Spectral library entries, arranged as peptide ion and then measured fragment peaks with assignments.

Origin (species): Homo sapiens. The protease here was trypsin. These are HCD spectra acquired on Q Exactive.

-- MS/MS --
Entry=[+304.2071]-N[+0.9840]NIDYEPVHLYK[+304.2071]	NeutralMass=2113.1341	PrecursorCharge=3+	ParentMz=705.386
101.071 = 11
102.055 = 18 (immonium E)
110.072 = 100 (immonium H)
120.081 = 13
136.076 = 56 (immonium Y)
169.134 = 9
175.119 = 9
223.155 = 17 (HL-CO internal)
230.170 = 17
233.180 = 11
251.150 = 18 (HL internal)
305.214 = 23 (whole tag)
334.187 = 9 (PVH internal)
376.251 = 7
388.288 = 16
420.241 = 13 (b1)
432.767 = 10 (y4 2+)
434.258 = 9
451.320 = 61 (y1)
490.325 = 15
520.341 = 23
534.284 = 21 (b2)
554.846 = 20
614.383 = 56 (y2)
619.369 = 37 (a3)
627.881 = 10
634.384 = 11
647.369 = 12 (b3)
669.400 = 19
682.896 = 9
683.397 = 80
727.467 = 30 (y3)
739.939 = 27
762.395 = 60 (b4)
803.917 = 10
864.525 = 12 (y4)
925.459 = 17 (b5)
999.483 = 10
1054.502 = 35 (b6)
1250.624 = 10 (b8)
Estimated confidence: 98%

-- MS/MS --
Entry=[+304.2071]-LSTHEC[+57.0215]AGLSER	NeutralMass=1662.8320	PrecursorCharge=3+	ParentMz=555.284
110.072 = 100 (immonium H)
112.087 = 6 (immonium R-NH3)
116.071 = 7
136.076 = 6
158.093 = 7 (y1-NH3)
175.119 = 24 (y1)
185.092 = 13
211.108 = 6
213.087 = 38
239.103 = 15
289.097 = 5 (C[+57.0215]AG internal)
298.176 = 5
305.214 = 7 (whole tag)
314.180 = 5
322.162 = 9
358.225 = 6
370.689 = 19
372.222 = 6 (b4 2+)
418.299 = 9 (b1)
426.289 = 4
431.237 = 11
436.744 = 5 (b5 2+)
451.321 = 10
485.313 = 6
505.331 = 11 (b2)
506.324 = 13
546.263 = 6
561.300 = 10 (y5)
562.353 = 5
578.384 = 6 (a3)
588.368 = 12 (b3-H2O)
606.379 = 24 (b3)
632.337 = 12 (y6)
643.317 = 26
723.345 = 5
740.369 = 40
792.368 = 19 (y7)
903.398 = 4 (y8-H2O)
921.410 = 18 (y8)
946.517 = 7
Estimated confidence: 99%